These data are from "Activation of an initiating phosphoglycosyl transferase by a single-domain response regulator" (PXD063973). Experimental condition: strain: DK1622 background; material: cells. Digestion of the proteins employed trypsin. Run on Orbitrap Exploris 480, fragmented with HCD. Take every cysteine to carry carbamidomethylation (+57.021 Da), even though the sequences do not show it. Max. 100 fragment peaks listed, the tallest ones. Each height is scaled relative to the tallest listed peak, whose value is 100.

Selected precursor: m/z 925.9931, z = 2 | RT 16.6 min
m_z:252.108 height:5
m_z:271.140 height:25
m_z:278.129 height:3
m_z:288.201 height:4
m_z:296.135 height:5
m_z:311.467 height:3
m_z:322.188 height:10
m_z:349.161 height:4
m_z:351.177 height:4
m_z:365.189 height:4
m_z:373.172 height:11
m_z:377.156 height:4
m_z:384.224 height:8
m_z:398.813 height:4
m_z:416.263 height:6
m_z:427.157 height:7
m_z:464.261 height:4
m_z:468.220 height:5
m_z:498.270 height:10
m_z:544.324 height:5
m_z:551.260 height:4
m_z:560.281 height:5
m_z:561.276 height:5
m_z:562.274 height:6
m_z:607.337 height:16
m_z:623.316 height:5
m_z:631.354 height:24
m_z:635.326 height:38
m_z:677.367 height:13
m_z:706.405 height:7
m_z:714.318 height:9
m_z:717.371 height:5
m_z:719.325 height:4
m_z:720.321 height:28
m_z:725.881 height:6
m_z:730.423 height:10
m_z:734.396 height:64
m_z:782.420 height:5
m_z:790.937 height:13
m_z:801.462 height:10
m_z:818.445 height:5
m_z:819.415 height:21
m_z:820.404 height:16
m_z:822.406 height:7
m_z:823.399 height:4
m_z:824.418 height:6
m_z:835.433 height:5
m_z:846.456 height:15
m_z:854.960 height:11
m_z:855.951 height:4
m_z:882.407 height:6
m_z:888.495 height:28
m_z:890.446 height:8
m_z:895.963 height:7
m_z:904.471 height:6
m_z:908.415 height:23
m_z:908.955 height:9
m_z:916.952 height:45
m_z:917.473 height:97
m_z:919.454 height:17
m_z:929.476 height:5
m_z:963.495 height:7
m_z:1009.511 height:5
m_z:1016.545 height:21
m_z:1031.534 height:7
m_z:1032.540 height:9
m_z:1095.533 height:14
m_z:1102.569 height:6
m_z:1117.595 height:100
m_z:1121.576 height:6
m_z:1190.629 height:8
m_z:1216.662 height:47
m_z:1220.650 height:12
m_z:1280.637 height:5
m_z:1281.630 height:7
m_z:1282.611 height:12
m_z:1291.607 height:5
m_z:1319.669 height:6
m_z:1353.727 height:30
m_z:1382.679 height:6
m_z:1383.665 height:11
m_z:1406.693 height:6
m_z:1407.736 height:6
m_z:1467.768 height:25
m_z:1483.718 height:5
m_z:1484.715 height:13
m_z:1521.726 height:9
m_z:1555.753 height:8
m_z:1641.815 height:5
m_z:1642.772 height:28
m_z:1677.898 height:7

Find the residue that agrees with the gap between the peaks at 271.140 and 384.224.
The spacing of 113.084 matches leucine or isoleucine (L/I), whose residue mass is 113.084.

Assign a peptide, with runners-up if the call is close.
AAQLNHVTQSAVSQQIR
How sure: 0.99

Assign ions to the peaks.
252.11 internal NH | 271.14 b3 | 288.20 y2 | 351.18 internal NHV | 384.22 b4 | 416.26 y3 | 464.26 internal LNHV | 498.27 b5 | 544.32 y4 | 607.34 a6 | 631.35 y5 | 635.33 b6 | 677.37 y12++ | 706.41 a7 | 717.37 b7-NH3 | 725.88 y13-NH3++ | 730.42 y6 | 734.40 b7 | 782.42 y14-NH3++ | 790.94 y14++ | 801.46 y7 | 835.43 b8 | 846.46 y15-NH3++ | 854.96 y15++ | 888.50 y8 | 917.47 prec-NH3++ | 963.50 b9 | 1016.55 y9 | 1032.54 b10-H2O | 1117.60 y10 | 1121.58 b11 | 1216.66 y11 | 1220.65 b12 | 1353.73 y12 | 1467.77 y13